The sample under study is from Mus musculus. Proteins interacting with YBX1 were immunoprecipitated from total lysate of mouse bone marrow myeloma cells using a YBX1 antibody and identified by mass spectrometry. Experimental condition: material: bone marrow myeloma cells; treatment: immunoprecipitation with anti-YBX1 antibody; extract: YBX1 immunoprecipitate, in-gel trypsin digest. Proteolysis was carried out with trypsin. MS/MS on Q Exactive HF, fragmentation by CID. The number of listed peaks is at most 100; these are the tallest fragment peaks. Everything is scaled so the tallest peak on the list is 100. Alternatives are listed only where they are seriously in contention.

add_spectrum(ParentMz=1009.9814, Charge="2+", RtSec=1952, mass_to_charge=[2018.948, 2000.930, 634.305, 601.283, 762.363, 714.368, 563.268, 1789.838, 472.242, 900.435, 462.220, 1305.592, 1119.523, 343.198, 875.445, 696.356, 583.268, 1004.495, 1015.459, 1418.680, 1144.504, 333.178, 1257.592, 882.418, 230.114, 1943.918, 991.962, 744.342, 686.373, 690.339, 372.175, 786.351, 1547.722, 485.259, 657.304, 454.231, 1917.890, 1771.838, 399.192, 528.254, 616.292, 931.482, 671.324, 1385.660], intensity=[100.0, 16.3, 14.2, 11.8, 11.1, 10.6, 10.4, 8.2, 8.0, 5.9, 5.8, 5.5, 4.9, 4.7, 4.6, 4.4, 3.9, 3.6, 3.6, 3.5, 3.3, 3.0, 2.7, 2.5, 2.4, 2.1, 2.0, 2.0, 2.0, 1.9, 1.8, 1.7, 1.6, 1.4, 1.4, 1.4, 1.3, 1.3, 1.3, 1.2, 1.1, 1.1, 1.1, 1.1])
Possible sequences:
* TQLEELE(cam)DELQATEDAK 90%
Theoretical neutral mass: 2017.9328 Da
Mass error: +7.7 ppm
Share of listed intensity explained: 89%
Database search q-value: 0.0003
Neutral mass: 2017.948 Da
Residues whose order the peaks leave open: D15-K17
Fragment annotation: 230.114 (b2), 333.178 (y3), 343.198 (b3), 372.175 (LEE internal), 454.231 (b4-H2O), 462.220 (y4), 472.242 (b4), 485.259 (LEEL internal), 563.268 (y5), 583.268 (b5-H2O), 601.283 (b5), 616.292 (y6-H2O), 634.305 (y6), 686.373 (a6), 696.356 (b6-H2O), 714.368 (b6), 762.363 (y7), 875.445 (y8), 882.418 (b7-H2O), 900.435 (b7), 1004.495 (y9), 1015.459 (b8), 1119.523 (y10), 1144.504 (b9), 1257.592 (b10), 1305.592 (y11), 1385.660 (b11), 1418.680 (y12), 1547.722 (y13), 1771.838 (y15-H2O), 1789.838 (y15), 1917.890 (y16), 2018.948 (precursor)